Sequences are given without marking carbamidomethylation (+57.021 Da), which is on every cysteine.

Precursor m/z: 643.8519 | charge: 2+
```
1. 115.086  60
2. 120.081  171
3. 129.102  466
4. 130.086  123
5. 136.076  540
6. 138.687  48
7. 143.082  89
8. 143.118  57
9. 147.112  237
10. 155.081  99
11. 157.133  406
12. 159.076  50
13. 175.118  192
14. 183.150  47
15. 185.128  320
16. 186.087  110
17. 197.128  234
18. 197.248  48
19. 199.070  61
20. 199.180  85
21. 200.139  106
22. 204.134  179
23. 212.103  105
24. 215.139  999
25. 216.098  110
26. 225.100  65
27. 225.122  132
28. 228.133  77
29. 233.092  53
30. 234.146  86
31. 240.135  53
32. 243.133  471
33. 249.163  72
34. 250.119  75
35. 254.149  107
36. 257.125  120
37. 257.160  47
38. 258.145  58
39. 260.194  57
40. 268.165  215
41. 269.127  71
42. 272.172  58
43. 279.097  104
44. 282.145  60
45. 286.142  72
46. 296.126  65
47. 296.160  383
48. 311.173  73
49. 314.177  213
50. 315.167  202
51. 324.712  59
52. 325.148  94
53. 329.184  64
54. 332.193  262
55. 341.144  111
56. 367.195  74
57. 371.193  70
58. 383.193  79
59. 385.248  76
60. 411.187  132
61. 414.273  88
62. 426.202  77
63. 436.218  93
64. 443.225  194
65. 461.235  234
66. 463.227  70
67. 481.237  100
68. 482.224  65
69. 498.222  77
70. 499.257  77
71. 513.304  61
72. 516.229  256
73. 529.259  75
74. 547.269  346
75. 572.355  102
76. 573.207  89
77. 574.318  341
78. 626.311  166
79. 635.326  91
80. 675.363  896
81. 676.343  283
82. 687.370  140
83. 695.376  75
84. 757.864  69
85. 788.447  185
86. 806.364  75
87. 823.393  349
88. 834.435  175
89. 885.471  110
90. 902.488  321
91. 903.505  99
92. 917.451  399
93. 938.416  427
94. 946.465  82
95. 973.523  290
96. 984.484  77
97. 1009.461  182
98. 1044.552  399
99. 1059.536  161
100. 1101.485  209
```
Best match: ELAANITLEQGK
How sure: 99%
Competing matches: none close
Modified residues: none; Theoretical neutral mass: 1285.6878 Da; Precursor mass error: +1.1 ppm; Bond coverage: 10 of 11; Protein match: Probable methylmalonate-semialdehyde/malonate-semialdehyde dehydrogenase [acylating], mitochondrial (g.40627, A0A1B6FTY0); Residues: 104-115; Neutral mass: 1285.689 Da; Residues whose order the peaks leave open: E1-L2
Explained peaks:
147.112,y1
204.134,y2
332.193,y3
461.235,y4
574.318,y5
675.363,y6
788.447,y7
902.488,y8
973.523,y9
1044.552,y10
243.133,b2
499.257,b5
129.102,y1-H2O
130.086,y1-NH3
315.167,y3-NH3
443.225,y4-H2O
329.184,y6-H2O^2+
885.471,y8-NH3
225.122,b2-H2O
296.160,b3-H2O
367.195,b4-H2O
481.237,b5-H2O
482.224,b5-NH3
695.376,b7-H2O
215.139,a2
635.326,precursor-NH3^2+
257.125,internal AAN
371.193,internal LEQ

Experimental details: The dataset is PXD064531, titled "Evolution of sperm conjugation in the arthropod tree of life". The sample: organism: Cuerna striata; material: spermatostyles (pooled from several males); extract: SDS-PAGE gel slice, in-gel tryptic digest; fraction: gel slice 3. The enzyme used for digestion was trypsin. The mass spectrometer used for acquisition was Orbitrap Fusion Lumos.